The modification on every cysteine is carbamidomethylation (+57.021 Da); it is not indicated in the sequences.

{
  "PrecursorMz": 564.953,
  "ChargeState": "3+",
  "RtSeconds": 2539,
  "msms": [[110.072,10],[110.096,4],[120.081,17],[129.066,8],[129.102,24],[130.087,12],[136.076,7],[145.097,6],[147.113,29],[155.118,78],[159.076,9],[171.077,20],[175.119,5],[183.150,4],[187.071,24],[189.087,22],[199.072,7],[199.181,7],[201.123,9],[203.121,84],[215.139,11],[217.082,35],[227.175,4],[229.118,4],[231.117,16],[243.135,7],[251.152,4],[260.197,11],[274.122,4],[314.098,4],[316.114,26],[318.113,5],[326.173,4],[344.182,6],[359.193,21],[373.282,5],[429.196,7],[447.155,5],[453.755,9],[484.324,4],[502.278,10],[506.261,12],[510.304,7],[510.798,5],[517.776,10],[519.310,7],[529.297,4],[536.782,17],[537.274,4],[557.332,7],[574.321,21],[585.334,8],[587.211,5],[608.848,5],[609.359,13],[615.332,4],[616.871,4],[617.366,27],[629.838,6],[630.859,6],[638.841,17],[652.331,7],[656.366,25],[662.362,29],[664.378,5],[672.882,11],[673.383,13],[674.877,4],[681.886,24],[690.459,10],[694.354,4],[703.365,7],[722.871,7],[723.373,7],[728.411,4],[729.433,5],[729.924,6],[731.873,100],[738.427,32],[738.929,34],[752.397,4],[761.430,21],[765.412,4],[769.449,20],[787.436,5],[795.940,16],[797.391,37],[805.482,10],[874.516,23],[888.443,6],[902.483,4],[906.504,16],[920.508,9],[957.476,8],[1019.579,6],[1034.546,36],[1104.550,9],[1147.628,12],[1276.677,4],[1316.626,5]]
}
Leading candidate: VMGEELCLVRFPDK
Probability: 99%
Modifications: only the fixed ones
Molecular formula: C74H121N19O22S2
Precursor neutral mass: 1691.837 Da
Order not shown by the fragments: P12-D13
Annotated peaks: imm F = 120.081, y1-H2O = 129.102, y1-NH3 = 130.087, y1 = 147.113, a2 = 203.121, b2 = 231.117, int GEE = 316.114, int MGE = 318.113, y3 = 359.193, int GEEL = 429.196, int MGEE = 447.155, y4 = 506.261, y8++ = 517.776, y9++ = 574.321, y10-H2O++ = 629.838, y10++ = 638.841, y5 = 662.362, y11-H2O++ = 694.354, y11++ = 703.365, y12-H2O++ = 722.871, y12-H2O++ M+1 = 723.373, y12++ = 731.873, y6 = 761.430, y13++ = 797.391, y7 = 874.516, y8 = 1034.546, y9 = 1147.628, y10 = 1276.677

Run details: The peptide ions were fragmented by HCD. Material: synthetic peptides.